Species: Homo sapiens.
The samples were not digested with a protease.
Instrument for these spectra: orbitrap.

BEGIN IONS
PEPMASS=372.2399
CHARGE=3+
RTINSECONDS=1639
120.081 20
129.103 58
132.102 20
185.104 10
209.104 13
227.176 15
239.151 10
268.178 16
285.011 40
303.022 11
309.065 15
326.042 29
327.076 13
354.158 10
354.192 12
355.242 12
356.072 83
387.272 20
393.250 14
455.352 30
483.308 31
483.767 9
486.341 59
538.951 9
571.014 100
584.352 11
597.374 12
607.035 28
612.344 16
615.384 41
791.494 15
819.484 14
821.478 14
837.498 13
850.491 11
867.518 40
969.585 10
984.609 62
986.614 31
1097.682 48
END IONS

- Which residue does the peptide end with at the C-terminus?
  It is leucine or isoleucine (L/I).

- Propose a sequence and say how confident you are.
  KRSKEVRVL, confident, 99%

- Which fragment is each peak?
  486.341 (y4); 615.384 (y5); 867.518 (b7-NH3); 483.308 (b4-NH3); 986.614 (y8); 132.102 (y1); 387.272 (y3); 612.344 (b5-NH3); 268.178 (b2-NH3); 597.374 (y5-H2O); 969.585 (y8-NH3)

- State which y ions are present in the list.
  y1, y3, y4, y5 and y8.

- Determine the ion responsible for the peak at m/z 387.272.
  You are looking at y3 at m/z 387.272, which corresponds to the last 3 residues (RVL), charge 1+.

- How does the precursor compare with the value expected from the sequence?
  -0.3 ppm, based on a calculated m/z of 372.2400.

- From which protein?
  Ral-GDS-related protein (RGL4, Q8IZJ4), residues 417 to 425.